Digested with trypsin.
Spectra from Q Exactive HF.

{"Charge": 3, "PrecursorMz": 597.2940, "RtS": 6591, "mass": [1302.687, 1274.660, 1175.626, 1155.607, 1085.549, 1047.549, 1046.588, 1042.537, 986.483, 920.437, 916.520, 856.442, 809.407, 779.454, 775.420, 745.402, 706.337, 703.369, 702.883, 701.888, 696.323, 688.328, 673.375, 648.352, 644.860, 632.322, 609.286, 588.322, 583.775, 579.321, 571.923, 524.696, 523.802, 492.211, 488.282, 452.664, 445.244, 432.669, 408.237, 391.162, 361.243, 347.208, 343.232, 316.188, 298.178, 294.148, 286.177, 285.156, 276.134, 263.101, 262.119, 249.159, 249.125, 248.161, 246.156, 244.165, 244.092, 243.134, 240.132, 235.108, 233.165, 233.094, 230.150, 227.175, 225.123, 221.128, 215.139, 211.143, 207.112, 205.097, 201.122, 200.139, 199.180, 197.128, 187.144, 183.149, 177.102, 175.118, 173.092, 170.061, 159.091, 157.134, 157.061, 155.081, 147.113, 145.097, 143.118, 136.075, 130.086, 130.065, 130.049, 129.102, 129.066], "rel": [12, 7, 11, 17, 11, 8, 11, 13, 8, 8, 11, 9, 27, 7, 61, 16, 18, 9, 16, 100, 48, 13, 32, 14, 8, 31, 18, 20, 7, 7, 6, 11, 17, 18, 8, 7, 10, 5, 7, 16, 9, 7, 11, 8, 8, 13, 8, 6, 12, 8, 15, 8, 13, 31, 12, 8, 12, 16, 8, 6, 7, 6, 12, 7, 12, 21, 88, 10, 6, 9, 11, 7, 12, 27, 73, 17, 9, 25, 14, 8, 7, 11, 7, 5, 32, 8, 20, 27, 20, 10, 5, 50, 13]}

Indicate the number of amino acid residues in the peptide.
It has 15 residues.

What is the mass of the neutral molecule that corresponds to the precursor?
Taking the proton mass 1.00728 off the m/z and then multiplying by 3 gives 1788.860 Da.

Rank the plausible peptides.
TITFQDFQLSSDLM[Oxidation]K
Reliability: near certain

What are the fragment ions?
y_1-H2O 129.102
y_1-NH3 130.086
y_1 147.113
a_2 187.144
b_2-H2O 197.128
b_2 215.139
y_2-CH4SO 230.150
y_2 294.148
b_3-H2O 298.178
b_3 316.188
y_3-CH4SO 343.232
internal FQD 391.162
b_4-H2O 445.244
internal TFQD 492.211
y_5 609.286
y_6-CH4SO 632.322
b_6-H2O 688.328
y_6 696.323
b_6 706.337
y_7 809.407
y_8-NH3 920.437

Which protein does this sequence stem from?
DEAD-box ATP-dependent RNA helicase CshA (cshA, A0ABM5M4I0), residues 2 to 16.